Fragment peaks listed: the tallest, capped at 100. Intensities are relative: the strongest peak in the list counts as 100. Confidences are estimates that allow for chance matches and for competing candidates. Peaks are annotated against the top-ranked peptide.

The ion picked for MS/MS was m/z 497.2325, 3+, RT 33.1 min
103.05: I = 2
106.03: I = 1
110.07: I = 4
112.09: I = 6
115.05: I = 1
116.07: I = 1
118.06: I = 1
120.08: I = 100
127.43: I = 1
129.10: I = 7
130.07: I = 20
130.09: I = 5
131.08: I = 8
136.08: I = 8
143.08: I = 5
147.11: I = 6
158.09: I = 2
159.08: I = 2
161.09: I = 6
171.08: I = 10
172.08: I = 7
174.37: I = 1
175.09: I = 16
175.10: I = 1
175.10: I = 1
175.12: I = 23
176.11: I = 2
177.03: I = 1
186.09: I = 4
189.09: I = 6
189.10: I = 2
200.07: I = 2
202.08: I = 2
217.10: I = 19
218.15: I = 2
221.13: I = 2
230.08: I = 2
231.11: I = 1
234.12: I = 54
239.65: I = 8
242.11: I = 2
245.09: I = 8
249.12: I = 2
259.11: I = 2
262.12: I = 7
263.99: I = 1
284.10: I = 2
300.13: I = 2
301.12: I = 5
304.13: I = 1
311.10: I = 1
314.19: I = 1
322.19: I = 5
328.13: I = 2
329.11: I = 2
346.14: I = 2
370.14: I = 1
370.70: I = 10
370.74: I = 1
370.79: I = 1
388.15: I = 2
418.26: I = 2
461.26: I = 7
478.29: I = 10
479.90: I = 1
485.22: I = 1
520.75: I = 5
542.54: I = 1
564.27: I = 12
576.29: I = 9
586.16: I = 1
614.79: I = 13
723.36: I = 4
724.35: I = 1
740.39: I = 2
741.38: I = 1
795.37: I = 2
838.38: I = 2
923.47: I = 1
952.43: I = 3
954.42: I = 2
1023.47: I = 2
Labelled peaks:
m/z 175.12: y1 +R
m/z 478.29: y3 +FR
m/z 239.65: y3++
m/z 740.39: y5 +FD
m/z 370.70: y5++
m/z 485.22: y7++ +ND
m/z 520.75: y8++ +A
m/z 564.27: y9++ +S
m/z 614.79: y10++ +T
m/z 262.12: b2 +NF
m/z 158.09: y1-NH3
m/z 314.19: y2-NH3
m/z 461.26: y3-NH3
m/z 576.29: y4-NH3
m/z 723.36: y5-NH3
m/z 838.38: y6-NH3
m/z 952.43: y7-NH3
m/z 1023.47: y8-NH3
m/z 245.09: b2-NH3
m/z 346.14: b3-NH3
m/z 234.12: a2
m/z 131.08: internal-SA-CO
m/z 159.08: internal-SA
m/z 161.09: internal-TS-CO
m/z 171.08: internal-TS-H2O
m/z 186.09: internal-AN
m/z 189.09: internal-TS
m/z 202.08: internal-ND-CO
m/z 221.13: internal-FT-CO
m/z 230.08: internal-ND
m/z 231.11: internal-FT-H2O
m/z 249.12: internal-FT
m/z 388.15: internal-SAND
m/z 112.09: imm. R-NH3
m/z 120.08: imm. F
Sequences that fit:
#1 NFTSANDFDFRR [99%]
Modified residues: none; Chemical formula: C65H92N20O21; Precursor error: +0.7 ppm; Bonds covered: 7 of 11; Observed mass: 1488.676 Da

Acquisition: Sample details: organism: Helicobacter pylori. The proteins underwent trypsin digestion.